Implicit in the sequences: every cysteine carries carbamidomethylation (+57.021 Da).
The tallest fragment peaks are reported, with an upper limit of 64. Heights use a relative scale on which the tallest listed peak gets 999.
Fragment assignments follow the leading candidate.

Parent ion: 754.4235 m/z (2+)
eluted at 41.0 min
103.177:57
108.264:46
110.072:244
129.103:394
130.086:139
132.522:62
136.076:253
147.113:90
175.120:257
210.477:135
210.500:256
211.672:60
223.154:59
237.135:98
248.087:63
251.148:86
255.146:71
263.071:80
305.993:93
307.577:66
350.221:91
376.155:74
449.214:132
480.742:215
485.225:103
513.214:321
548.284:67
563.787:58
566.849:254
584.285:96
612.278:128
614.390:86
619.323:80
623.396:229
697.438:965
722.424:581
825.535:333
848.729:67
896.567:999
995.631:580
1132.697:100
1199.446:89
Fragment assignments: 175.120 [y1 +R] | 697.438 [y7] | 825.535 [y8 +K] | 896.567 [y9 +A] | 995.631 [y10 +V] | 1132.697 [y11 +H] | 566.849 [y11 2+] | 623.396 [y12 2+ +L] | 263.071 [b2 +M(+15.99)D] | 376.155 [b3 +L] | 513.214 [b4 +H] | 612.278 [b5 +V] | 449.214 [b4-CH4SO] | 548.284 [b5-CH4SO] | 619.323 [b6-CH4SO] | 584.285 [a5] | 722.424 [precursor-CH4SO 2+] | 237.135 [int(HV)] | 350.221 [int(LHV)] | 110.072 [imm H]
Proposed peptide: M(+15.99)DLHVAKPGVVIGR, 0.99
Error: -1.1 ppm; Intensity explained: 69%; Bonds covered: 7 of 13; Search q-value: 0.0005; Precursor neutral mass: 1506.832 Da; Order not shown by the fragments: M1-D2, P8-G13

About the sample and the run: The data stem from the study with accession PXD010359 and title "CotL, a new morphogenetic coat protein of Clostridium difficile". The specimen is from Clostridioides difficile 630. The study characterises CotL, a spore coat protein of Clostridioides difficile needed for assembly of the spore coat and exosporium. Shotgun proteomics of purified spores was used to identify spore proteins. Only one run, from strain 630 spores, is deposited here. Experimental condition: strain: 630; material: spores; extract: total spore proteins, urea 8 M. Proteins were cut into peptides with trypsin. Fragment spectra were generated by HCD and measured on Q Exactive HF.